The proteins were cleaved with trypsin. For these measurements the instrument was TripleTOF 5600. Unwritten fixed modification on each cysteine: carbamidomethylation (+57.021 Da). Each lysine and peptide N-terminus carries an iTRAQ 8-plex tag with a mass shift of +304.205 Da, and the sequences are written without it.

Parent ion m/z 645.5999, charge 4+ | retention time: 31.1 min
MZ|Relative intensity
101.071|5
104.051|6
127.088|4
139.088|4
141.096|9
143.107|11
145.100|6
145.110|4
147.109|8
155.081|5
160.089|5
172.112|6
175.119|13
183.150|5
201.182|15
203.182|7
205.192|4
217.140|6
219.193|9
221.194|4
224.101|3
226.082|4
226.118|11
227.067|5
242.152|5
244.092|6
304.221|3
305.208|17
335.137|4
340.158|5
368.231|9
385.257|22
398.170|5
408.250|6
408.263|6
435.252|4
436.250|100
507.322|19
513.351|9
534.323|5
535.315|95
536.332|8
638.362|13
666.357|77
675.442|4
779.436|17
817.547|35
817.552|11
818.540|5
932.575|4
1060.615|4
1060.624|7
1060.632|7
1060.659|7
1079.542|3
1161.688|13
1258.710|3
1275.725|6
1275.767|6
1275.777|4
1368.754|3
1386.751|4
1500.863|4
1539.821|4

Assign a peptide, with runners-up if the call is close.
1) MVMIQDGPQNTGADKPLR (confidence 99%)

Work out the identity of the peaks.
101.071 imm Q, 104.051 imm M, 155.081 GP internal, 175.119 y1, 226.118 PQ internal, 244.092 QD internal, 305.208 tag ion, 340.158 PQN internal, 368.231 y3-NH3, 385.257 y3, 408.263 a1, 436.250 b1, 507.322 a2, 535.315 b2, 638.362 y9 2+, 666.357 b3, 779.436 b4, 817.552 y4, 932.575 y5, 1060.632 y7, 1079.542 b7, 1161.688 y8, 1258.710 y9-NH3, 1275.725 y9, 1386.751 y10-NH3, 1500.863 y11, 1539.821 y12-H2O

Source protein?
Far upstream element-binding protein 1 (Fubp1, Q91WJ8), residues 215 to 232.

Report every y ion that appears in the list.
y1, y3, y4, y5, y7, y8, y9 and y11.

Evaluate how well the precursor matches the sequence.
Calculated m/z 645.6028 implies an error of -4.5 ppm.